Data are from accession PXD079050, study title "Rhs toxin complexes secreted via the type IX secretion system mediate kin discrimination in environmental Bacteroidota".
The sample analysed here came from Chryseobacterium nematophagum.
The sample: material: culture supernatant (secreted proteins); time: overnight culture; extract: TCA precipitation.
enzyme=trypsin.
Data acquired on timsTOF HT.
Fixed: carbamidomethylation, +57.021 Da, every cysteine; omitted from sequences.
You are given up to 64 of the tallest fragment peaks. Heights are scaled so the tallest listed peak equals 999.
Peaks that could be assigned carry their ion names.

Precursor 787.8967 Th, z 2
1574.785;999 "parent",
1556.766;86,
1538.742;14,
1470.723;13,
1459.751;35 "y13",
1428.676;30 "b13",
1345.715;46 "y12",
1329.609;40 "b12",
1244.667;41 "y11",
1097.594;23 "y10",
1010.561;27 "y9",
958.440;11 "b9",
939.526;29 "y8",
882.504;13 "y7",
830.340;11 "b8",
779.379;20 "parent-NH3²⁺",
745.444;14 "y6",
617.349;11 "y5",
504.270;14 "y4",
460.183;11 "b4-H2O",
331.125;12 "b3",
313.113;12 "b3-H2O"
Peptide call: DNTFSAGHKIEEVK [secure]
Modified residues: none; Elemental formula: C68H107N19O24; Cleavages seen: 12 of 13; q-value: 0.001; Precursor neutral mass: 1573.779 Da